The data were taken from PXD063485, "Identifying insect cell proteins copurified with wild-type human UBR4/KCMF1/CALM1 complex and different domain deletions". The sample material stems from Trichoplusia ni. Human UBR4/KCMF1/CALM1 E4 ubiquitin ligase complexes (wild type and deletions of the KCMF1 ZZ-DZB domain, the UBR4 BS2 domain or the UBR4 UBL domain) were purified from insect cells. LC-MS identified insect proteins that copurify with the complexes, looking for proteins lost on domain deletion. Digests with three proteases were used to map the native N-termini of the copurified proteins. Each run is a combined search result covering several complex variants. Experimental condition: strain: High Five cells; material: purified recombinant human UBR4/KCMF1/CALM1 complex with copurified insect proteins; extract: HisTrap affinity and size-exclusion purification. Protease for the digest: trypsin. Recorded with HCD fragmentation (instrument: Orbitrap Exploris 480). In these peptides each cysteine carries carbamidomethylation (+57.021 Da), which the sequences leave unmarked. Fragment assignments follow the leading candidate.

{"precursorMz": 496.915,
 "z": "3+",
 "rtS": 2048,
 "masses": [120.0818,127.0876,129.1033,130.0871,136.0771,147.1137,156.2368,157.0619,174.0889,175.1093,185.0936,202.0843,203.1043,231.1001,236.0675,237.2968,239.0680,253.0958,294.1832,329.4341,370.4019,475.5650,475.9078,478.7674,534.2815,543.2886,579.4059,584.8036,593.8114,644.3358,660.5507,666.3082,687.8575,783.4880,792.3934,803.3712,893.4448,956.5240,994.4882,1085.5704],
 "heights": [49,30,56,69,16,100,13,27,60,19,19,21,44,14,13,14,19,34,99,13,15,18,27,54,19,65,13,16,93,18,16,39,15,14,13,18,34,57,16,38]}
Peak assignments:
* 147.1137 = y1+
* 294.1832 = y2+
* 956.5240 = y7+
* 478.7674 = y7++
* 1085.5704 = y8+
* 543.2886 = y8++
* 593.8114 = y9++
* 644.3358 = y10++
* 687.8575 = y11++
* 202.0843 = b2+
* 129.1033 = y1-H2O+
* 130.0871 = y1-NH3+
* 534.2815 = y8-H2O++
* 584.8036 = y9-H2O++
* 174.0889 = a2+
* 175.1093 = TT-CO internal
* 185.0936 = TT-H2O internal
* 203.1043 = TT internal
* 231.1001 = TE internal
* 120.0818 = imm(F)
* 136.0771 = imm(Y)
Leading candidate: NSTTETYRIEFK, very strong
Mods: none; Monoisotopic mass: 1487.7256 Da; Explained intensity: 71%; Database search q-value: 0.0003; Protein: non-specific protein-tyrosine kinase (LOC113495033, A0A7E5VM51); Position in protein: 366-377; Neutral mass: 1487.723 Da